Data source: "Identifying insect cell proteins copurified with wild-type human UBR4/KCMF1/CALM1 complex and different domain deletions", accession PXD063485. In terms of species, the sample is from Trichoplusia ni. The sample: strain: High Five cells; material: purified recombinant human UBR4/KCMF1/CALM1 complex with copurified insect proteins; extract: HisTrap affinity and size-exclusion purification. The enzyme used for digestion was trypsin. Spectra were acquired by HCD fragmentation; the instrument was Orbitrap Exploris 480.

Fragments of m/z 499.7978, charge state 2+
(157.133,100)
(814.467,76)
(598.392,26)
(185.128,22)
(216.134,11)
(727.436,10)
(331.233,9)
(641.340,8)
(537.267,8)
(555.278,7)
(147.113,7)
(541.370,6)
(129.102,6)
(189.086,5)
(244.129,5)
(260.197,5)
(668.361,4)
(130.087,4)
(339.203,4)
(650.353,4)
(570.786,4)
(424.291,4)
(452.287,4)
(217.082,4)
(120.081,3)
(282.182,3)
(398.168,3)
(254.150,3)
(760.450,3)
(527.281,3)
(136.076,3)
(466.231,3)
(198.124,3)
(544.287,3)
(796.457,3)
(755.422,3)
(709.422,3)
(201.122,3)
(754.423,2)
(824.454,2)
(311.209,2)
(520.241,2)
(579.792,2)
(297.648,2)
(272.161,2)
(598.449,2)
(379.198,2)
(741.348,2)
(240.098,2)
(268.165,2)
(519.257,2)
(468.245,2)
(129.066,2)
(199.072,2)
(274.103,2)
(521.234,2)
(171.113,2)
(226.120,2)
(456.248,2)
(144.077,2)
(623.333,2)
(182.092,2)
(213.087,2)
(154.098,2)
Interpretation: AISEGPLALK
Match confidence: high, 99%
Modifications: none
Formula: C45H79N11O14
Protein match: Pre-mRNA 3' end processing protein WDR33-like isoform X1 (LOC113492866, A0A7E5VDM2)
Measured neutral mass: 997.581 Da
Marked peaks: 147.113: y1, 260.197: y2, 331.233: y3, 541.370: y5, 598.392: y6, 727.436: y7, 814.467: y8, 185.128: b2, 272.161: b3, 555.278: b6, 668.361: b7, 129.102: y1-H2O, 130.087: y1-NH3, 709.422: y7-H2O, 796.457: y8-H2O, 254.150: b3-H2O, 537.267: b6-H2O, 650.353: b7-H2O, 157.133: a2, 527.281: a6, 189.086: internal SE-CO, 199.072: internal SE-H2O, 201.122: internal IS, 217.082: internal SE, 268.165: internal GPL, 274.103: internal SEG, 282.182: internal PLA, 339.203: internal GPLA